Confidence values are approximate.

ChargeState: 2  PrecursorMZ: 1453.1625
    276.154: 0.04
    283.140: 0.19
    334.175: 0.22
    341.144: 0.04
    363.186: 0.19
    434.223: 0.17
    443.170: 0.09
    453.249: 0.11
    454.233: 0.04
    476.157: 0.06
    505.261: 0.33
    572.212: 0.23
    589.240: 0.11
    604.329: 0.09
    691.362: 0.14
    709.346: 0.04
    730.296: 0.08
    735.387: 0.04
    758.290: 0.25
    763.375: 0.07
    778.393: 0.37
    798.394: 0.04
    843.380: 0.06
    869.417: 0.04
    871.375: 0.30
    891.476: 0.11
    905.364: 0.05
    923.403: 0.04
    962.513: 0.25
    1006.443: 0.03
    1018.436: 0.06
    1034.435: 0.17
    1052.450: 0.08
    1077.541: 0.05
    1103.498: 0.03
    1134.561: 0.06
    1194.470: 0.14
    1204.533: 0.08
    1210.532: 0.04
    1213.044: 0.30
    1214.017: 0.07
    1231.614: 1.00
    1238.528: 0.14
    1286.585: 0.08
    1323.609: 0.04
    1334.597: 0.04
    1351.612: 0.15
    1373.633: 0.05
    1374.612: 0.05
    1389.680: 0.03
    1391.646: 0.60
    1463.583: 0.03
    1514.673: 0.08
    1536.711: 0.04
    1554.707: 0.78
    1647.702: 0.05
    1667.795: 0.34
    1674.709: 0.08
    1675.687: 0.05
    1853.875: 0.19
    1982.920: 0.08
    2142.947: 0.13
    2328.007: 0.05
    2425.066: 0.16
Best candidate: LGYFPGQC[+57.0215]EWIYC[+57.0215]PGDAISSVAASEK - near certain, 99%
Modifications: carbamidomethylation on C8 and carbamidomethylation on C13
Calculated mass: 2904.3099 Da
Matched intensity: 86%
Backbone bonds with an ion: 21 of 25
Source protein: Peptidylprolyl isomerase domain and WD repeat-containing protein 1 (Ppwd1, Q8CEC6)
Neutral mass: 2904.310 Da
Stretches of unproven order: L1-Y3, G6-Q7, E25-K26
Peak identities: y2 (276.154), int PGQ (283.140), b3 (334.175), int PGDA (341.144), y3 (363.186), y4 (434.223), int PGQC[+57.0215] (443.170), int PGDAI (454.233), int C[+57.0215]EW (476.157), y5 (505.261), int PGQC[+57.0215]E (572.212), int C[+57.0215]EWI (589.240), y6 (604.329), y7 (691.362), a7 (735.387), int PGQC[+57.0215]EW (758.290), b7 (763.375), y8 (778.393), y9 (891.476), b8 (923.403), y10 (962.513), b9-H2O (1034.435), b9 (1052.450), y11 (1077.541), y12 (1134.561), y22-NH3^2 (1204.533), a10 (1210.532), y22^2 (1213.044), y13 (1231.614), b10 (1238.528), y23^2 (1286.585), a11 (1323.609), b11 (1351.612), y14-H2O (1373.633), y14-NH3 (1374.612), y14 (1391.646), b12 (1514.673), y15 (1554.707), y16 (1667.795), b13 (1674.709), b13 M+1 (1675.687), y17 (1853.875), y18 (1982.920), y19 (2142.947), y21 (2328.007), y22 (2425.066)

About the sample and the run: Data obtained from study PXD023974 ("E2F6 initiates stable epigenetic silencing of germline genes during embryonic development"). Species sampled: Mus musculus. Experimental condition: strain: E14TG2a embryonic stem cells; material: nuclear extract; genotype: control (no tagged E2F6); treatment: anti-HA immunoprecipitation. Which instrument? Q Exactive Plus.